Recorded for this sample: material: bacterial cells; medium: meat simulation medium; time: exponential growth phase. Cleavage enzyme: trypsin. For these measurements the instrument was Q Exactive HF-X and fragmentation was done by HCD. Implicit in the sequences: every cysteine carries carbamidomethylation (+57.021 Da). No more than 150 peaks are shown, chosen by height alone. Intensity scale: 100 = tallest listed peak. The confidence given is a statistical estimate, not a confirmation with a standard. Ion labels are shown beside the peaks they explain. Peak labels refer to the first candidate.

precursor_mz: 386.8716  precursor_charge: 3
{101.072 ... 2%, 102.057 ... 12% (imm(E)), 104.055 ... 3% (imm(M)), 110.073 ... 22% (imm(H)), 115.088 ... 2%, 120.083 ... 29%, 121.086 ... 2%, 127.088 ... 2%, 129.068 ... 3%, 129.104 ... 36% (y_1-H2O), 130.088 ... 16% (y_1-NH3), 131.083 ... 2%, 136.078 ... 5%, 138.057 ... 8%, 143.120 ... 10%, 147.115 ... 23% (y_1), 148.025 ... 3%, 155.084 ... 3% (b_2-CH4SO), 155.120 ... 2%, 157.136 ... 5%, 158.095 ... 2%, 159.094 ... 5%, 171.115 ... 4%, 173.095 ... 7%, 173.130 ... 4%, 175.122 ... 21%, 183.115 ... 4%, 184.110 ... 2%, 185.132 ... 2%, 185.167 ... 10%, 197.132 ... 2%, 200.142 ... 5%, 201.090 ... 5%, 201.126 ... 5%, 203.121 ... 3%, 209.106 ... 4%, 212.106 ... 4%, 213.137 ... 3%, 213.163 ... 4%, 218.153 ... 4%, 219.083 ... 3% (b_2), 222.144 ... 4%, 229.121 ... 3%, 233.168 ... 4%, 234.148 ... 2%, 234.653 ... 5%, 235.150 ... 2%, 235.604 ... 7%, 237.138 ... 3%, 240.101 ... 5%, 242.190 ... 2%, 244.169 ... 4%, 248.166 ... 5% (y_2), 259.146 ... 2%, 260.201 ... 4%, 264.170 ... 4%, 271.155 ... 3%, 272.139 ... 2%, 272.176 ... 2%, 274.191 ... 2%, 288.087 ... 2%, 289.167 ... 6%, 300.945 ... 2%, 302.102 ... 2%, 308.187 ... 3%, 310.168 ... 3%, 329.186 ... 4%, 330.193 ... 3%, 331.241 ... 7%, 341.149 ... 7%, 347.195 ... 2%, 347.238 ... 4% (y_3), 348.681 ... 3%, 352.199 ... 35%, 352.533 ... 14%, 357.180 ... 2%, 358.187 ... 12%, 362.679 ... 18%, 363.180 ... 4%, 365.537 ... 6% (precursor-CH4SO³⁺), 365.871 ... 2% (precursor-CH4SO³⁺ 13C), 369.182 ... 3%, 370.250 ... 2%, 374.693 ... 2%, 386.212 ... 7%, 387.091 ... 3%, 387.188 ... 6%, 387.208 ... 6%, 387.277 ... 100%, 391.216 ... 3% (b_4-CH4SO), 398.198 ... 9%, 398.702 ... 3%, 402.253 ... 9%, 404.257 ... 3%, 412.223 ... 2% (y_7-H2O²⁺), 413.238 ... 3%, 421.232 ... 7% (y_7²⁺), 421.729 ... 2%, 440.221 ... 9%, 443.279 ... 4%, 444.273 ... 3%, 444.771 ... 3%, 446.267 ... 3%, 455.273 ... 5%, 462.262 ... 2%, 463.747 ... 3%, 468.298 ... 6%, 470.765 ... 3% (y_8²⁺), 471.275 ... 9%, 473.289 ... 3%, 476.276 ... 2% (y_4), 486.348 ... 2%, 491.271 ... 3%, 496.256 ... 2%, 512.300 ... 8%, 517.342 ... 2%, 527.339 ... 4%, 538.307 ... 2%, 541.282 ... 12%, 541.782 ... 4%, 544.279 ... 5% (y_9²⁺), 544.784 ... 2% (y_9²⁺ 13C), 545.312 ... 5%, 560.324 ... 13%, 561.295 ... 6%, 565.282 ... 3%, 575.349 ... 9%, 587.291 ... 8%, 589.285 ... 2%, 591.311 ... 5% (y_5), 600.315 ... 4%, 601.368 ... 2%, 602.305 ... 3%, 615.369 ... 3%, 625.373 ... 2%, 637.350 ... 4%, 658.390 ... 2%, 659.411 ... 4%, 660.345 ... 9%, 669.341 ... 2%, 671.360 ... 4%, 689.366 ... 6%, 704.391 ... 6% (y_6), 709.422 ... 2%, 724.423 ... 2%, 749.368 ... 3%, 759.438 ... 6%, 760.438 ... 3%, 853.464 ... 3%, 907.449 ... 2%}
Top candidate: AM(ox)VHIDEVTK
Confidence in the match: very likely
Modified residues: oxidation on M2
Theoretical neutral mass: 1157.5751 Da
Mass error: +15.4 ppm
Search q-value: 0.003
Protein: RNA polymerase sigma factor SigA (rpoD, A0AAW9K4B5)
Organism: Carnobacterium maltaromaticum
Order not fixed by the main ion series: none